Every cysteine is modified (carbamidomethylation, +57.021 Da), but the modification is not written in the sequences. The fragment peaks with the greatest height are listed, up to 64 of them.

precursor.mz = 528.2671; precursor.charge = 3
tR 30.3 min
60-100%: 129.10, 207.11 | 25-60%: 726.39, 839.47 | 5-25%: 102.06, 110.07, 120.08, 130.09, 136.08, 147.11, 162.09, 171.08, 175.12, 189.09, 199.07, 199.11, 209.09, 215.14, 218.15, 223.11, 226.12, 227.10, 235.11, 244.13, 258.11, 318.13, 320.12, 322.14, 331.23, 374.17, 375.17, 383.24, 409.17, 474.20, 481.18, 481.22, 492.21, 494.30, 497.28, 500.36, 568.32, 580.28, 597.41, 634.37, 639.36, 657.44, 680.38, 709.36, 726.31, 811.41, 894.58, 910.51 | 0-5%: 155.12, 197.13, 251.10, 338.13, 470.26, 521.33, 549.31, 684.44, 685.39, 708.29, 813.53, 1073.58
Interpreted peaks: 110.07: imm(H), 120.08: imm(F), 129.10: y1-H2O+, 130.09: y1-NH3+, 136.08: imm(Y), 147.11: y1+, 171.08: internal TS-H2O, 189.09: internal TS, 207.11: a2+, 223.11: internal SY-CO, 235.11: b2+, 251.10: internal SY, 320.12: internal SSY-H2O, 322.14: internal SYA, 338.13: internal SSY, 383.24: y3+, 409.17: internal SSYA, 492.21: b5-H2O+, 497.28: y4+, 568.32: y5+, 639.36: y6+, 709.36: y7-NH3+, 726.31: b7-H2O+, 726.39: y7+, 839.47: y8+, 910.51: y9+, 1073.58: y10+
Top candidate: SFTSSYAISAANHVK
Confidence: almost certain
Mods: none | Share of listed intensity explained: 62% | Bonds covered: 10 of 14 | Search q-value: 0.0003 | Taxon: Homo sapiens | Residues the ladder does not order: S1-F2, T3-S5, H13-V14

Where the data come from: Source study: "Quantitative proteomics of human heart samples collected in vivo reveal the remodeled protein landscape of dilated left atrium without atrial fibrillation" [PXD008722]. The sample analysed here came from Homo sapiens. Conditions of this sample: material: right atrium biopsy; clinical group: mitral valve regurgitation; fraction: 10. Proteolysis: trypsin. Fragmentation was carried out by HCD, with Q Exactive as the instrument.